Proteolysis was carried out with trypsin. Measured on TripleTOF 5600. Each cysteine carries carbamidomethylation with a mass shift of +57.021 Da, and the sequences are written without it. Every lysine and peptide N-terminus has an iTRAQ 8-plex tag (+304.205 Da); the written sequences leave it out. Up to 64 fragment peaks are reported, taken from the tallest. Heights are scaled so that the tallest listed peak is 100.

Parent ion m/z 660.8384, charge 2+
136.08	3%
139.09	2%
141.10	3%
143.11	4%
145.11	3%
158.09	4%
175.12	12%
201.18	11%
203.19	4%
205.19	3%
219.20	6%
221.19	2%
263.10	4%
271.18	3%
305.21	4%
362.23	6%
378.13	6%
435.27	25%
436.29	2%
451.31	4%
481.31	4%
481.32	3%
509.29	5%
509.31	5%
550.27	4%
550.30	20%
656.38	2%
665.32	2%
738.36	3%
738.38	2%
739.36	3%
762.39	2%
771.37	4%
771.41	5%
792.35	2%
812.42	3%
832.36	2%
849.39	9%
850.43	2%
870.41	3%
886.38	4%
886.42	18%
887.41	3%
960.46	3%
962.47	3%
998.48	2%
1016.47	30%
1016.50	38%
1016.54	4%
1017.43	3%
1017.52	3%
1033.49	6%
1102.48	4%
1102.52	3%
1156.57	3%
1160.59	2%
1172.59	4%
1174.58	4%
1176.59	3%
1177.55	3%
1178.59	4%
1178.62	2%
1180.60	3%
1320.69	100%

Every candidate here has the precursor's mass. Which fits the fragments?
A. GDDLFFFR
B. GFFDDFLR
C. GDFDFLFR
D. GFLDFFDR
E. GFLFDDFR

B; GFFDDFLR. Matched b and y fragment ions: 2 for A, 10 for B, 5 for C, 3 for D and 3 for E.

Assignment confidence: 99%
What each peak is: 175.12 -> y1; 435.27 -> y3; 550.30 -> y4; 665.32 -> y5; 362.23 -> b1; 509.31 -> b2; 656.38 -> b3; 771.41 -> b4; 886.42 -> b5; 1033.49 -> b6; 158.09 -> y1-NH3; 271.18 -> y2-NH3; 481.31 -> a2; 1320.69 -> parent; 378.13 -> internal FDD